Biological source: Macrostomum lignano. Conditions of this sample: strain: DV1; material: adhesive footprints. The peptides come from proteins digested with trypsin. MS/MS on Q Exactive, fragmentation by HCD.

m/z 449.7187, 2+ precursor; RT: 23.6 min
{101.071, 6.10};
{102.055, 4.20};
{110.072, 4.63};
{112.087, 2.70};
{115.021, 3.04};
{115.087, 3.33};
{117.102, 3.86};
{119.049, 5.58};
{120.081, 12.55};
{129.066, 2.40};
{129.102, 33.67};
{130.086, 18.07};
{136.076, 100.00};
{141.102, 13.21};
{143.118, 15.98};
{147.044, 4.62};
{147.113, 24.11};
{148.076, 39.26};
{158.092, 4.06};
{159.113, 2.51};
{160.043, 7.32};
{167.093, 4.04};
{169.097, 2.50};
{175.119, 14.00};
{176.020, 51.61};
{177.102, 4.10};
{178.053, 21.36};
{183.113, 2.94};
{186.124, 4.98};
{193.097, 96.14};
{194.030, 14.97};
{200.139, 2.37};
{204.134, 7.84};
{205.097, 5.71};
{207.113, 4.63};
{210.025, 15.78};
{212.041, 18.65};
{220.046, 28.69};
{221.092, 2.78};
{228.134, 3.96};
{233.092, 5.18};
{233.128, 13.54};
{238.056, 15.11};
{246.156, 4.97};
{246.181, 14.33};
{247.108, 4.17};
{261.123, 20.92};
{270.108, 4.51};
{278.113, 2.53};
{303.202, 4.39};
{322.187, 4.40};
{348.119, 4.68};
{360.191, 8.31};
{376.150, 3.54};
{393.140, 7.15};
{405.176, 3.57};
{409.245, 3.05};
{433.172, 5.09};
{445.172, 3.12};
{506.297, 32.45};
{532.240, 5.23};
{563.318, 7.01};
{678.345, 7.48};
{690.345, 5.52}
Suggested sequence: (cam)-YGDPYVK
Conf.: 85%
Mods: carbamidomethylation on the N-terminus | Explained intensity: 45% | Cleavages seen: 6 of 6 | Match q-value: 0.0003 | Residues whose order the peaks leave open: none
Peak labels: 136.076: imm(Y); 193.097: a1; 129.102: y1-H2O; 506.297: y4; 147.113: y1; 130.086: y1-NH3; 246.181: y2; 360.191: internal-PYV; 678.345: y6; 393.140: b3; 433.172: internal-GDPY; 270.108: internal-GDP; 376.150: internal-DPY; 409.245: y3; 221.092: b1; 278.113: b2